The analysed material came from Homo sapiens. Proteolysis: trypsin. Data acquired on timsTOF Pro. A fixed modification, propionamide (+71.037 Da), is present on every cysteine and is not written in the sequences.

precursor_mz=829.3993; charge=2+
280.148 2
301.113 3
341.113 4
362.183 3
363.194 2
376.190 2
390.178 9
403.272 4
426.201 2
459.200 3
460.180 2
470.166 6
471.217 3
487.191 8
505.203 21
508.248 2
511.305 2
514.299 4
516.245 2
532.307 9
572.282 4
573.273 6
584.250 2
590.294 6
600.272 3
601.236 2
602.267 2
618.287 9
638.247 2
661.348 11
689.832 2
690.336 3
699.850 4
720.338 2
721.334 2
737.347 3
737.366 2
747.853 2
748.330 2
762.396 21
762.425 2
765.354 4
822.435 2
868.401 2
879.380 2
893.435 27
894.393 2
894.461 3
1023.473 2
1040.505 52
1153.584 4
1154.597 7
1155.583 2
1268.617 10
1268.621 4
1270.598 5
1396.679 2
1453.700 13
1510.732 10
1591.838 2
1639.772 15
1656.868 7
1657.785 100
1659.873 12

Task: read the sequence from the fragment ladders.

For precursor m/z 829.3993 and charge 2+: neutral mass 1656.784 Da.

Take water plus a proton (19.018) as the start and read the y series from the C-terminus:
y? 403.272: +384.254 = residues not identified by this step
y? 532.307: +129.035 = E
y? 661.348: +129.041 = E
y? 762.396: +101.048 = T
y? 893.435: +131.039 = M
y? 1040.505: +147.070 = F
y? 1153.584: +113.079 = L/I
y? 1268.621: +115.037 = D
y? 1396.679: +128.058 = Q
y? 1453.700: +57.021 = G
y? 1510.732: +57.032 = G
Remaining mass between the last y ion and MH+: 147.06 = F

b-ion ladder, read starting at the N-terminus, from a single proton (1.007):
b? 390.178: +389.171 = residues not identified by this step
b? 505.203: +115.025 = D
b? 618.287: +113.084 = L/I
b? 765.354: +147.067 = F

Together the steps give FGGQDLFMTEE{384.254}, with each open stretch written as its mass. Read L as L or I.

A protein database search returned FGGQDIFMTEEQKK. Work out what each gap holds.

The gap of 384.254 is QKK, calculated 384.249.
Its calculated mass is 1656.782 Da, and the precursor gives 1656.784.

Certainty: confident
Interpreted peaks: 301.113 -> int. GQD | 362.183 -> a4 | 390.178 -> b4 | 403.272 -> y3 | 487.191 -> b5-H2O | 505.203 -> b5 | 514.299 -> y4-H2O | 532.307 -> y4 | 590.294 -> a6 | 600.272 -> b6-H2O | 618.287 -> b6 | 661.348 -> y5 | 689.832 -> y11-H2O++ | 690.336 -> y11-NH3++ | 748.330 -> b7-NH3 | 762.396 -> y6 | 765.354 -> b7 | 879.380 -> b8-NH3 | 893.435 -> y7 | 1023.473 -> y8-NH3 | 1040.505 -> y8 | 1153.584 -> y9 | 1268.621 -> y10 | 1396.679 -> y11 | 1453.700 -> y12 | 1510.732 -> y13 | 1657.785 -> parent